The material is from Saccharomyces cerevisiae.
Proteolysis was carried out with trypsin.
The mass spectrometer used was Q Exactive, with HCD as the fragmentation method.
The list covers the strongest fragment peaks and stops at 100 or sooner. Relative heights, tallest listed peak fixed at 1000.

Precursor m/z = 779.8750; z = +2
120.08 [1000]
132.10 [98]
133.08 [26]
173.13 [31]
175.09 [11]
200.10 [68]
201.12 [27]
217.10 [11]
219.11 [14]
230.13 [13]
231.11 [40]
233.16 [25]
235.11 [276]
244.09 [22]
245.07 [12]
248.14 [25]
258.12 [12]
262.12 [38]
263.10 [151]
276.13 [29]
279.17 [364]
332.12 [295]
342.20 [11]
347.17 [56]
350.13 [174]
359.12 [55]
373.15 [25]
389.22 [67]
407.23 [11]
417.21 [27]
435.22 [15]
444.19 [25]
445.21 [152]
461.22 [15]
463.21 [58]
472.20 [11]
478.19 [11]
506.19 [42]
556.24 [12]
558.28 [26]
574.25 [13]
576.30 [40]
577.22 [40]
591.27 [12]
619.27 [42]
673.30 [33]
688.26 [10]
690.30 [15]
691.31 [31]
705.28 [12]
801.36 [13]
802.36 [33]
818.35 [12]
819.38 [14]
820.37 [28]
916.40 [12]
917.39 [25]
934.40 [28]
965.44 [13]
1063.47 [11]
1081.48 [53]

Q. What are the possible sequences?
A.
#1 DFSILDENFAQFL: very high, 99%

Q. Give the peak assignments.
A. 120.08 Imm-F | 279.17 y2 | 332.12 b3-H2O | 235.11 a2 | 350.13 b3 | 445.21 b4-H2O | 263.10 b2 | 132.10 y1 | 200.10 internal AQ | 389.22 y3-H2O | 463.21 b4 | 347.17 internal FAQ | 359.12 internal DEN | 1081.48 b9 | 506.19 internal DENF | 576.30 b5 | 262.12 internal NF | 802.36 b7-H2O | 173.13 internal SI-CO | 276.13 internal QF | 820.37 b7 | 201.12 internal SI | 248.14 internal QF-CO | 917.39 b8-NH3 | 244.09 internal EN | 461.22 internal NFAQ | 435.22 a4 | 219.11 internal FA | 965.44 y8-H2O | 916.40 b8-H2O | 407.23 y3 | 472.20 internal LDEN | 1063.47 b9-H2O | 342.20 internal ILD